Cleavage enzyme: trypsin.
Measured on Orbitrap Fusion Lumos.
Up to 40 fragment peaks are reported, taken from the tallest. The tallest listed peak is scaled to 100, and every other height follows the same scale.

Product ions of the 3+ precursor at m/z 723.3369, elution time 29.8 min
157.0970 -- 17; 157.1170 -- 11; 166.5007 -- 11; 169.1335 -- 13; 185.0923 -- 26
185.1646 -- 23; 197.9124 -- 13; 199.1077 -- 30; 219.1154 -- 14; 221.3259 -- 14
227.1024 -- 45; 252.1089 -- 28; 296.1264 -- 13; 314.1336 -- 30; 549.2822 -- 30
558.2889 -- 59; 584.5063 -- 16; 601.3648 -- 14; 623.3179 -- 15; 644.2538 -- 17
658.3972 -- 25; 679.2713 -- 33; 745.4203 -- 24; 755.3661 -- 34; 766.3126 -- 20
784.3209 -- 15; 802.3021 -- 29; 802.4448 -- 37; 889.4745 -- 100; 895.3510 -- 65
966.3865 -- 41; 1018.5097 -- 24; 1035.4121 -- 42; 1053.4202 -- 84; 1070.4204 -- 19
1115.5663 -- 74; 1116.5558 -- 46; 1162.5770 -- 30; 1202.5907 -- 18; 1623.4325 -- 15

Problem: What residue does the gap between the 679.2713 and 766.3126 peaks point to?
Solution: Between the peaks lies a gap of 87.0413, matching serine (S), for which the residue mass is 87.0320.

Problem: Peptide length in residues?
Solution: The peptide is 24 residues long.

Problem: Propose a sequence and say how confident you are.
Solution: NHPGGSESEASPESGSGGGGVALK
Confidence in the match: confident

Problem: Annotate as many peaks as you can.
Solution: 157.0970 = int GV, 185.0923 = int SP, 199.1077 = int PE-CO, 227.1024 = int PE, 252.1089 = b2, 314.1336 = int SPE, 549.2822 = y13-H2O++, 558.2889 = y13++, 601.3648 = y7, 658.3972 = y8, 679.2713 = b7, 745.4203 = y9, 766.3126 = b8, 784.3209 = b17++, 802.4448 = y10, 889.4745 = y11, 895.3510 = b9, 966.3865 = b10, 1018.5097 = y12, 1035.4121 = b11-H2O, 1053.4202 = b11, 1115.5663 = y13, 1202.5907 = y14

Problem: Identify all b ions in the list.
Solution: b2, b7, b8, b9, b10, b11 and b17.

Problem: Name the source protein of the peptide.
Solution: Large neutral amino acids transporter small subunit 2 (SLC7A8, A0A6J2B3Z8), residues 42 to 65.

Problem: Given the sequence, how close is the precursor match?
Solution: Taking 723.3332 as the calculated m/z, the error equals +5.1 ppm.